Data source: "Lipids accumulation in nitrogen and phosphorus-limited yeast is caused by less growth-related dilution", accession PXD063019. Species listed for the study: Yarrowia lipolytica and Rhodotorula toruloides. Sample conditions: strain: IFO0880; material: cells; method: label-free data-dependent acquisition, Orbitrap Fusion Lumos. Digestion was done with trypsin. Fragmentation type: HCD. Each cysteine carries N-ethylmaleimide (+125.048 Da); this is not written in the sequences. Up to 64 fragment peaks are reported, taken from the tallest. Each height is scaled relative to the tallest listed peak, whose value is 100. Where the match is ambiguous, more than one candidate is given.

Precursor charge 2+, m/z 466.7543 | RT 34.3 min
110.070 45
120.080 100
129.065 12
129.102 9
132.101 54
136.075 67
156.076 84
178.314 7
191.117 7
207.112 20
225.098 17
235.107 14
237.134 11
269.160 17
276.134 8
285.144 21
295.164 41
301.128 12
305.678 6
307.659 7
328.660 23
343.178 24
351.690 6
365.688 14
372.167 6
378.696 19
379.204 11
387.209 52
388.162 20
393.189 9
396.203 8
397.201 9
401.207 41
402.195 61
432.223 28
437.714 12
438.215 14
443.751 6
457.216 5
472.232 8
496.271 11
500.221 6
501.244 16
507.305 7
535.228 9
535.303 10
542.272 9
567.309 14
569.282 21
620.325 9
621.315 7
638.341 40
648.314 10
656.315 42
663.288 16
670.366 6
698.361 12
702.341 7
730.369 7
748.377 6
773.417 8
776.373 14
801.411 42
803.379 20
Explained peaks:
  136.075 Imm-Y
  132.101 y1
  110.070 Imm-H
  801.411 b7
  401.207 b7²⁺
  295.164 y2
  638.341 b6
  567.309 b5
  496.271 b4
  397.201 b3
  620.325 b6-H2O
  773.417 a7
  621.315 b6-NH3
Candidates, best first:
  MKHVAAYL, probability 95%
Theoretical neutral mass: 931.4950 Da | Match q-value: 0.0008 | Termini: one end was not made by the enzyme